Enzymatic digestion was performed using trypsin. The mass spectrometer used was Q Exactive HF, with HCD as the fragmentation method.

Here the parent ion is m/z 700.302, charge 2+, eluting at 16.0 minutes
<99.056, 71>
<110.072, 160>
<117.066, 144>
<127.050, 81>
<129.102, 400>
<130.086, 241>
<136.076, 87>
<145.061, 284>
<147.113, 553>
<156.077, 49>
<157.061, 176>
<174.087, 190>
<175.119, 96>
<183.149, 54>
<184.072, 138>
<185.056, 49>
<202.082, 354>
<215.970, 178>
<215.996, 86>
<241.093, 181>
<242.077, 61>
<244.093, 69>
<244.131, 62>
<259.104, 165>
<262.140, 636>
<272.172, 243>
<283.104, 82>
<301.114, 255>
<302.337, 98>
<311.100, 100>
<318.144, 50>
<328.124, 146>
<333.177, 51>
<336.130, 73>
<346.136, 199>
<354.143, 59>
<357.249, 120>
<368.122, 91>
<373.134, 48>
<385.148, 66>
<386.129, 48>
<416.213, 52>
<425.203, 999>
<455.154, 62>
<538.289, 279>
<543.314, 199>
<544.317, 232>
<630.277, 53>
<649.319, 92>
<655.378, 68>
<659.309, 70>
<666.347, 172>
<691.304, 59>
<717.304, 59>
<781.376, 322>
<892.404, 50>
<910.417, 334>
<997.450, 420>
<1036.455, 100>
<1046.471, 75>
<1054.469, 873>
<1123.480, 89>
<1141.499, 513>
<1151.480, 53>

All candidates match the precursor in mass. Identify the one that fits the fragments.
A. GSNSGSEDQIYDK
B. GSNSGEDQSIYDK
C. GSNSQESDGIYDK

Answer: A

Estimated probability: 99%
Interpreted peaks:
a(2)+: 117.066
b(2)-H2O+: 127.050
y(1)-H2O+: 129.102
y(1)-NH3+: 130.086
imm(Y): 136.076
b(2)+: 145.061
y(1)+: 147.113
int(SN-CO): 174.087
int(SN-H2O): 184.072
int(SN): 202.082
b(3)-H2O+: 241.093
b(3)-NH3+: 242.077
int(DQ): 244.093
y(2)-H2O+: 244.131
b(3)+: 259.104
y(2)+: 262.140
a(4)+: 318.144
b(4)-H2O+: 328.124
b(4)+: 346.136
int(EDQ): 373.134
b(5)-H2O+: 385.148
b(5)-NH3+: 386.129
y(3)+: 425.203
y(4)+: 538.289
y(5)-NH3+: 649.319
y(5)+: 666.347
precursor-H2O++: 691.304
y(6)+: 781.376
y(7)-H2O+: 892.404
y(7)+: 910.417
y(8)+: 997.450
y(9)-H2O+: 1036.455
y(9)+: 1054.469
y(10)+: 1141.499